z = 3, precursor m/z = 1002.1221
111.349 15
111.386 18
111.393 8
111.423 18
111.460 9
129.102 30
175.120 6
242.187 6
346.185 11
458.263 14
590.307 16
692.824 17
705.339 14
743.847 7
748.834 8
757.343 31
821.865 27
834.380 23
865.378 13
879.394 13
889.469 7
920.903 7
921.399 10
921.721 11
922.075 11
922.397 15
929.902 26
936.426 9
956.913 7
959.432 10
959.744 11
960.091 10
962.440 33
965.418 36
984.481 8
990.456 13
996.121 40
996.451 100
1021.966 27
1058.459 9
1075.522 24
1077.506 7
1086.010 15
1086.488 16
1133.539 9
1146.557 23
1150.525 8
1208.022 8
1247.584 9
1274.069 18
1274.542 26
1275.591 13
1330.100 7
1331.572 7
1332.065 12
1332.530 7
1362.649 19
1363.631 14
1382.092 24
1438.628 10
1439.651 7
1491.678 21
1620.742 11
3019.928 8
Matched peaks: 175.120 -> y1 +R, 346.185 -> y3 +GN, 590.307 -> y5 +ML, 705.339 -> y6 +D, 834.380 -> y7 +E, 962.440 -> y8 +Q, 1075.522 -> y9 +L, 1146.557 -> y10 +A, 1275.591 -> y11 +E, 1362.649 -> y12 +S, 1491.678 -> y13 +E, 1620.742 -> y14 +E, 879.394 -> y15++ +H, 936.426 -> y16++ +N, 1058.459 -> y18++ +DE, 1274.069 -> y22++, 1331.572 -> y23++ +D, 1382.092 -> y24++ +T, 1438.628 -> y25++ +L, 242.187 -> b2 +KL, 458.263 -> b4 +TD, 889.469 -> b8, 1133.539 -> b10 +DE, 1247.584 -> b11 +N, 692.824 -> b12++ +H, 757.343 -> b13++ +E, 821.865 -> b14++ +E, 865.378 -> b15++ +S, 929.902 -> b16++ +E, 965.418 -> b17++ +A, 1021.966 -> b18++ +L, 1086.010 -> b19++ +Q, 1150.525 -> b20++ +E, 1208.022 -> b21++ +D, 1330.100 -> b23++ +ML, 748.834 -> b13-NH3++, 920.903 -> b16-H2O++, 921.399 -> b16-NH3++, 956.913 -> b17-NH3++, 996.121 -> p-H2O+++, 996.451 -> p-NH3+++, 1332.065 -> y23++ M+1
Assignment: KLTDTSKDDENHEESEALQEDMLGNR, probability 99%
Monoisotopic mass: 3003.3364 Da | Error: +2.7 ppm | Matched intensity: 73% | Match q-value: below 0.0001

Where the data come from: Sample species: Mus musculus. Experimental condition: material: primary myoblasts; genotype: floxed control (Tnf flox); time: 2 days differentiation; extract: nuclear protein fraction. The digestion used trypsin. Instrument and fragmentation method: Orbitrap Exploris 480, HCD.